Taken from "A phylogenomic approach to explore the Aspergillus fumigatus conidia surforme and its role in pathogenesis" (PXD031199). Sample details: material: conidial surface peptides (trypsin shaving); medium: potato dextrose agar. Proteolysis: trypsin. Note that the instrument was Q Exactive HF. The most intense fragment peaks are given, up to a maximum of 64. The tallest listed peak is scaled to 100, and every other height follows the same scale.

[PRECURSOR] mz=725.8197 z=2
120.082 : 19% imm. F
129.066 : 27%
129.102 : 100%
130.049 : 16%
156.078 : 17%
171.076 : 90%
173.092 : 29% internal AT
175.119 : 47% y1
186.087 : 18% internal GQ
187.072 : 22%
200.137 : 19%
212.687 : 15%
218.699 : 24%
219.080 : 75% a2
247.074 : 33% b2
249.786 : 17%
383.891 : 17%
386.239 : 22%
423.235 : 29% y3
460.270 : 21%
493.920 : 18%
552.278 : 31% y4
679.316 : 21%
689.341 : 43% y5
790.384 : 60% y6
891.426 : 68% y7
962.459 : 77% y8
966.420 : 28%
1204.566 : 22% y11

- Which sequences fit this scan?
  {"DMGGQATTHEFTR": "very high"}

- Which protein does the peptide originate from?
  Isocitrate dehydrogenase [NAD] subunit 1, mitochondrial (An18g06760, A0AAJ6QIR7, Aspergillus niger), residues 363 to 375 (not unique: other genes encoding it, 6).

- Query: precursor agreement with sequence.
  The m/z calculates to 725.8226, so the error is -4.0 ppm.

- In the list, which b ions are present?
  b2.

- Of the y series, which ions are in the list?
  y1, y3, y4, y5, y6, y7, y8 and y11.